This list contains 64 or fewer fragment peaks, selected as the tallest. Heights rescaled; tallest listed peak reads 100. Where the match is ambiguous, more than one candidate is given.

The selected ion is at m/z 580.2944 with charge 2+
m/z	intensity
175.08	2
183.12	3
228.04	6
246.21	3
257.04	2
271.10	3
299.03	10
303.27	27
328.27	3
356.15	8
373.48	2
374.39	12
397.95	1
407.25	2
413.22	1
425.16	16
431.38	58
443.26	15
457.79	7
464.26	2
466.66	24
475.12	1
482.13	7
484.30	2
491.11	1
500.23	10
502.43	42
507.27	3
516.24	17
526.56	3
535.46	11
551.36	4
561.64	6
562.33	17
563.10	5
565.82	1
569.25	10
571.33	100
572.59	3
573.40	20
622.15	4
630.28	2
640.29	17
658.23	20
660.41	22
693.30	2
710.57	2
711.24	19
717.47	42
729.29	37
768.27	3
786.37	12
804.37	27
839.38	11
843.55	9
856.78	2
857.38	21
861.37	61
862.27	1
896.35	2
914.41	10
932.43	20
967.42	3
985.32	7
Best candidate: GAVAGSGSAAGAGAR [0.99]
PTMs: none
Elemental formula: C45H78N18O18
Calculated monoisotopic mass: 1158.5741 Da
Precursor error: +0.1 ppm
Explained intensity: 86%
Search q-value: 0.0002
Protein's organism: Trichonephila clavipes
Order not fixed by the main ion series: G1-A2
Assigned peaks: y(1) 175.08; y(2) 246.21; a(4) 271.10; b(4) 299.03; y(3) 303.27; a(5) 328.27; y(4) 374.39; b(6)-18 425.16; y(5) or y(11)^2 431.38; b(6) 443.26; y(12)^2 466.66; b(7)-18 482.13; b(7) 500.23; y(6) 502.43; y(13)^2 516.24; b(8)-18 569.25; p-18^2 571.33; y(7) 573.40; b(9)-18 640.29; b(9) 658.23; y(8) 660.41; b(10)-18 711.24; y(9) 717.47; b(10) 729.29; b(11)-18 768.27; b(11) 786.37; y(10) 804.37; b(12)-18 839.38; b(12) 857.38; y(11) 861.37; y(11) isotope 862.27; b(13)-18 896.35; b(13) 914.41; y(12) 932.43; b(14)-18 967.42; b(14) 985.32

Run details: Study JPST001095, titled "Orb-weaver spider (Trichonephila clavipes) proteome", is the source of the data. Derived from Trichonephila clavipes. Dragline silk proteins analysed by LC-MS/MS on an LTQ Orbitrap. Recorded for this sample: material: dragline silk. Protease: trypsin. The data come from LTQ Orbitrap. Fragment masses are of low resolution, good to about 0.5 m/z.